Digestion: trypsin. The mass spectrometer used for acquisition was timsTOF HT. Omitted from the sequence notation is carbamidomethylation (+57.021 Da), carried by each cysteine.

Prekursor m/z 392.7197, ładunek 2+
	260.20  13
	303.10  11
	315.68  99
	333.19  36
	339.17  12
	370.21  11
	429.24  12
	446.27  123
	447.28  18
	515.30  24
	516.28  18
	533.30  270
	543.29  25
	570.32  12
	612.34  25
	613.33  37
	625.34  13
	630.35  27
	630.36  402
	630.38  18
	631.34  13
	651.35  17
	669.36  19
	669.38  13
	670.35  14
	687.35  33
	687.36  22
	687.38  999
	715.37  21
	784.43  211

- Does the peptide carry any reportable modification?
  No reportable modification.

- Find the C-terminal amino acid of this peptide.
  It is arginine (R).

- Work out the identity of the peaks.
  333.19 y3 +GTR
446.27 y4 +L
533.30 y5 +S
630.36 y6 +P
315.68 y6(2+)
687.38 y7 +G
339.17 b4
429.24 y4-NH3
515.30 y5-H2O
516.28 y5-NH3
612.34 y6-H2O
613.33 y6-NH3
669.38 y7-H2O
670.35 y7-NH3
784.43 precursor

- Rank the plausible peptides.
  * PGPSLGTR (firm)

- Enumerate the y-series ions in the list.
  y3, y4, y5, y6 and y7.